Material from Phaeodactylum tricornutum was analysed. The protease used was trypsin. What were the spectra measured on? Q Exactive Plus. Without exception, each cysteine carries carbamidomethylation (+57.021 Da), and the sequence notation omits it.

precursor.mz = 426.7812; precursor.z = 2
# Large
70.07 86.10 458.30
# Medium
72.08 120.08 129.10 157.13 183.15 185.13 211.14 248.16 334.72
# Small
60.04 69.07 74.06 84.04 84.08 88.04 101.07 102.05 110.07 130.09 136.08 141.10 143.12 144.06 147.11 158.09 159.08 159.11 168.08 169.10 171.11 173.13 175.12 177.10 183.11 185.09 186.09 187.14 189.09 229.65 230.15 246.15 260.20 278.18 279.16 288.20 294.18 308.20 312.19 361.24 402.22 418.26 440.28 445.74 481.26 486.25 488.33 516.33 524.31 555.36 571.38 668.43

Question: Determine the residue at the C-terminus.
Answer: K, that is, lysine.

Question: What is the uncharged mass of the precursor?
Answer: 851.548 Da, obtained as 2 × (m/z − 1.00728).

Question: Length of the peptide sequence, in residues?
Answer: Length: 8 residues.

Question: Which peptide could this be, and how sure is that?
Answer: {"LAPLPITK": 0.99}

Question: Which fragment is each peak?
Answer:
70.07 → immonium P
74.06 → immonium T
84.08 → immonium K-NH3
86.10 → immonium L/I
129.10 → y1-H2O
130.09 → y1-NH3
141.10 → internal AP-CO
147.11 → y1
157.13 → a2
169.10 → internal AP
183.15 → internal PL-CO
185.13 → b2
211.14 → internal PL
229.65 → y4++
230.15 → y2-H2O
248.16 → y2
294.18 → internal PIT-H2O
308.20 → internal PLP
312.19 → internal PIT
334.72 → y6++
361.24 → y3
440.28 → y4-H2O
458.30 → y4
571.38 → y5
668.43 → y6

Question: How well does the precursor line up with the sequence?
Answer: The calculated m/z is 426.7813, so the error is -0.2 ppm.

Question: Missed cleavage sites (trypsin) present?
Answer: None.

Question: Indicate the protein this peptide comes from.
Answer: ABC transporter domain-containing protein (PTTT1_LOCUS16744, A0A8J9X2W3), residues 104 to 111.

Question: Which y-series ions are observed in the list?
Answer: y1, y2, y3, y4, y5 and y6.